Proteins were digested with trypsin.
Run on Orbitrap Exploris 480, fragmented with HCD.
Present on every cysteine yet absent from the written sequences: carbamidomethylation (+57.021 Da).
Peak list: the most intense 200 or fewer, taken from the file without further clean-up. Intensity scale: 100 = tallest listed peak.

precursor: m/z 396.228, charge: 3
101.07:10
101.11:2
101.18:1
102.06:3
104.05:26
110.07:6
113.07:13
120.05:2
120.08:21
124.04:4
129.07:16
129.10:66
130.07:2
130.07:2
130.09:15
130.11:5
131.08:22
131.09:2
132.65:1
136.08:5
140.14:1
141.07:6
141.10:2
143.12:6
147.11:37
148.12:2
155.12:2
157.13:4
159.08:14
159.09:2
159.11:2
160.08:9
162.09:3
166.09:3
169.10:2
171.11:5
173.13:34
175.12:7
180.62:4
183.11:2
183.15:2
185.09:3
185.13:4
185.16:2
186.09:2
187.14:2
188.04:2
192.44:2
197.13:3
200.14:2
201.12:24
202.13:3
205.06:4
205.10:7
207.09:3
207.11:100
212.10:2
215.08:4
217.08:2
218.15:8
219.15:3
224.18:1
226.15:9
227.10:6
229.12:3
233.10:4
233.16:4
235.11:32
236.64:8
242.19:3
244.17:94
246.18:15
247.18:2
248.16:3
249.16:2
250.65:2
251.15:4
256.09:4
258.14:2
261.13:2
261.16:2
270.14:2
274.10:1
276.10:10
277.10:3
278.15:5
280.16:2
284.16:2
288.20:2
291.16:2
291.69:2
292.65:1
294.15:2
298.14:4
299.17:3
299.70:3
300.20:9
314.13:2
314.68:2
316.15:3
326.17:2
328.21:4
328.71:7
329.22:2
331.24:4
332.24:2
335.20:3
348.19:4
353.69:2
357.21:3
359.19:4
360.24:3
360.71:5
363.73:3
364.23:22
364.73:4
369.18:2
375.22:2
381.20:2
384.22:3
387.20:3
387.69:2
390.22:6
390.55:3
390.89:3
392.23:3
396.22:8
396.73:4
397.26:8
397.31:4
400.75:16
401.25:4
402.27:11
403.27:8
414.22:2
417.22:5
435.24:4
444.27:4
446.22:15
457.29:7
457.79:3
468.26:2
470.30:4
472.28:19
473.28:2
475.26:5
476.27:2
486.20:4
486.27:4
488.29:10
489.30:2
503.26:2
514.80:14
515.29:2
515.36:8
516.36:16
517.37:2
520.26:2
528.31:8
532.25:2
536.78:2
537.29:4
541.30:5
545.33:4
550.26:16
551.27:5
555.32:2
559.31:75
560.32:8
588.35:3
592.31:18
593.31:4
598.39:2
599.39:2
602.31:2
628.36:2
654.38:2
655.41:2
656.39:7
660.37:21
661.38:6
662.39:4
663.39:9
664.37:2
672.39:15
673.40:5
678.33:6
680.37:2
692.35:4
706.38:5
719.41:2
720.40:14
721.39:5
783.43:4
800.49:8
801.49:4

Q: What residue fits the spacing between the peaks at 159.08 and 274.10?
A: Observed 115.02, residue mass 115.03, matched to aspartate (D).

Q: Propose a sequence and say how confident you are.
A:
1. GTDIKLSPEVK (99%)

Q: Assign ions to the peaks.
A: 559.31 y5+, 129.10 y1-H2O+, 147.11 y1+, 131.08 a2+, 472.28 y4+, 400.75 y7++, 672.39 y6+, 246.18 y2+, 130.09 y1-NH3+, 514.80 y9++, 159.08 b2+, 236.64 y4++, 800.49 y7+, 560.32 y5+ isotope, 457.29 y8++, 141.07 b2-H2O+, 390.22 p-H2O+++, 673.40 y6+ isotope, 541.30 y5-H2O+, 401.25 y7++ isotope, 256.09 b3-H2O+, 801.49 y7+ isotope, 470.30 int DIKL, 457.79 y8++ isotope, 102.06 imm(E), 390.55 p-H2O+++ isotope, 392.23 y7-NH3++, 357.21 y3-H2O+, 329.22 int KLS, 369.18 b4-H2O+, 628.36 b6+, 314.13 int SPE, 326.17 int PEV, 148.12 y1+ isotope, 101.11 imm(K), 258.14 b5++, 247.18 y2+ isotope, 280.16 y5++, 654.38 y6-H2O+, 473.28 y4+ isotope, 375.22 y3+, 274.10 b3+
Probable second peptide in the scan: AGM[Oxidation]IALAK/2 at m/z 395.73, with 129.07 b2+, 218.15 y2+, 276.10 b3+, 331.24 y3+, 402.27 y4+, 515.36 y5+, 662.39 y6+, 719.41 y7+